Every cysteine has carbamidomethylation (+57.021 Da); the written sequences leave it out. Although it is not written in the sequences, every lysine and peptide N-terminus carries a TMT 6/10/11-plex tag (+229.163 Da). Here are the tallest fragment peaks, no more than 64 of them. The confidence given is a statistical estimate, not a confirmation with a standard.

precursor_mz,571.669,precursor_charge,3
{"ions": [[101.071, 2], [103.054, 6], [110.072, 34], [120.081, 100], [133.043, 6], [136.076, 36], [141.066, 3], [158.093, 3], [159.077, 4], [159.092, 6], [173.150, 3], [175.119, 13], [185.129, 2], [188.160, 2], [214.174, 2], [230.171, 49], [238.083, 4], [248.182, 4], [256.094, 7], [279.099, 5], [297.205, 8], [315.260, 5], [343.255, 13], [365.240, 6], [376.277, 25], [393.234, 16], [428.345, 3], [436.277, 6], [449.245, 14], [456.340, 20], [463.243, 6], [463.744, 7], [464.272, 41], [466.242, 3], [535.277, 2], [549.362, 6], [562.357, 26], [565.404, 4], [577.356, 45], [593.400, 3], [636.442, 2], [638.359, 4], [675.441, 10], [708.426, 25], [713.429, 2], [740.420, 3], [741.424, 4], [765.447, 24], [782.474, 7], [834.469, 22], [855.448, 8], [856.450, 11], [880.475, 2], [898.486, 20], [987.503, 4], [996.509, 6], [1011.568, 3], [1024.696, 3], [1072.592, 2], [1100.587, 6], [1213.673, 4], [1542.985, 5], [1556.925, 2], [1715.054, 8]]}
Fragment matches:
y1	376.277
y2	562.357
y3	675.441
b1	343.255
b2	456.340
b3	593.400
b3++	297.205
b4	708.426
b5	765.447
b6++	463.243
a1	315.260
a2	428.345
a3	565.404
immonium H	110.072
immonium C(cam)	133.043
immonium W	159.092
intact tag	230.171
b6++ 13C	463.744
Top candidate: LIHDGCLLWK (0.99)
Calculated mass: 1711.9849 Da
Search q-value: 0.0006
Taxon: Homo sapiens
Measured neutral mass: 1711.985 Da

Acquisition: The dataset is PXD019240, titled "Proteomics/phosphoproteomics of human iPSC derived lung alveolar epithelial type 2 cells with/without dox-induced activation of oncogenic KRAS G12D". The biological material was derived from Homo sapiens. The sample: strain: iPSC line with NKX2-1 GFP and SFTPC tdTomato reporters; material: iPSC-derived alveolar epithelial type 2 cells; genotype: doxycycline-inducible KRAS G12D in AAVS1; extract: whole proteome; tmt mix: doxycycline vs vehicle. The proteins had been digested by trypsin. The instrument in this experiment was Q Exactive HF-X. Note that fragments of known charge are reported as if singly charged.